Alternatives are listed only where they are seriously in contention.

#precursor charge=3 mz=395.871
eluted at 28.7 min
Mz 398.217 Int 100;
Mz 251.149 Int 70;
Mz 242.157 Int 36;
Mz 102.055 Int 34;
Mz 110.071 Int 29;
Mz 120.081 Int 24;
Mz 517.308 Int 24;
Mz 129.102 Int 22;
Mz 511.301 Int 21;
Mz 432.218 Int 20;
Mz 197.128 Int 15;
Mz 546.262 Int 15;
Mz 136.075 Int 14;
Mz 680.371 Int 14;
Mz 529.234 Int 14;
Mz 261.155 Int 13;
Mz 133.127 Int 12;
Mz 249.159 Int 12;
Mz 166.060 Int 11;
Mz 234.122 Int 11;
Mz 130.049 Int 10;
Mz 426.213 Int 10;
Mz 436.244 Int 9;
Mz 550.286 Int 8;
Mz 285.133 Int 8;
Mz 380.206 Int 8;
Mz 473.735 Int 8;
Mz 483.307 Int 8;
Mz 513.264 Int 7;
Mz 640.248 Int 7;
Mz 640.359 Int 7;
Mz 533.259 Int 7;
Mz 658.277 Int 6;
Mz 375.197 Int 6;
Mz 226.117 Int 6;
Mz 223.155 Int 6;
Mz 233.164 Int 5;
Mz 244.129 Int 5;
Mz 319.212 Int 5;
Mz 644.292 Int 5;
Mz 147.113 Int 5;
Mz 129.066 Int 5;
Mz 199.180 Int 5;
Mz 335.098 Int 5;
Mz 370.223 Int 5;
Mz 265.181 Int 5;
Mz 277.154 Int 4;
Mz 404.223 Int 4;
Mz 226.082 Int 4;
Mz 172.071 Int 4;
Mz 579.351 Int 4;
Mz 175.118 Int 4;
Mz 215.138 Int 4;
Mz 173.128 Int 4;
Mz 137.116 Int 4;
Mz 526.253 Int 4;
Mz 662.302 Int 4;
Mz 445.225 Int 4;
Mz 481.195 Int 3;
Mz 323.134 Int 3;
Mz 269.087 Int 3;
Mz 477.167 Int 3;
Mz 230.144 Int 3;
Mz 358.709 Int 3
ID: LHFLENGNNK (99%)
Calculated mass: 1184.5938 Da | Share of listed intensity explained: 57% | Species: Homo sapiens | Observed mass: 1184.591 Da
Peak assignments:
  102.055 immonium E
  110.071 immonium H
  120.081 immonium F
  129.102 y1-H2O
  147.113 y1
  172.071 internal NG
  223.155 a2
  244.129 y2-NH3
  251.149 b2
  261.155 y2
  285.133 internal HF
  370.223 a3
  375.197 y3
  380.206 b3-H2O
  398.217 b3
  432.218 y4
  483.307 a4
  511.301 b4
  529.234 y5-NH3
  546.262 y5
  658.277 y6-NH3

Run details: Sample source (organism): Homo sapiens. Sample details: extract: whole proteome; method: triplex SILAC (light/medium/heavy), basic reversed-phase fractionation, Q Exactive; silac mix: light lenalidomide 1 uM, medium lenalidomide 10 uM, heavy DMSO; fraction: 06. The proteins had been digested by trypsin. Tandem mass spectra were obtained by HCD.